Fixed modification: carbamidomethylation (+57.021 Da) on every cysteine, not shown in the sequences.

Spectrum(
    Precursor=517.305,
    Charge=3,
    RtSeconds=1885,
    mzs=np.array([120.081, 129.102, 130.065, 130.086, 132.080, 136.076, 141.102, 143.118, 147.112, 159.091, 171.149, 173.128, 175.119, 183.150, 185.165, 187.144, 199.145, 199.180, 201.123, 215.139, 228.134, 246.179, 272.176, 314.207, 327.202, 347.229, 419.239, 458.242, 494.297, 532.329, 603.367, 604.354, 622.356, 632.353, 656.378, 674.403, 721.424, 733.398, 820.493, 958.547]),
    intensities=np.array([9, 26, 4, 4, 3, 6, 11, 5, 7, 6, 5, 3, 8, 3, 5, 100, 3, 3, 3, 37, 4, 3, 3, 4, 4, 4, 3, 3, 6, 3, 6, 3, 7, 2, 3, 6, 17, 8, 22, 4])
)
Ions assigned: y1 (175.119), y4 (532.329), y5 (603.367), y6 (674.403), y9 (958.547), b7-NH3 (632.353)
Proposed sequence: KVGIGHGNLAAMLLR
Posterior probability: 45%
Alternative assignments: KVGLGHGNLAAMLLR [45%]
Leucine and isoleucine cannot be told apart here.
Precursor neutral mass: 1548.893 Da

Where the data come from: The proteins were cleaved with trypsin. Recorded with HCD fragmentation (instrument: Q Exactive HF).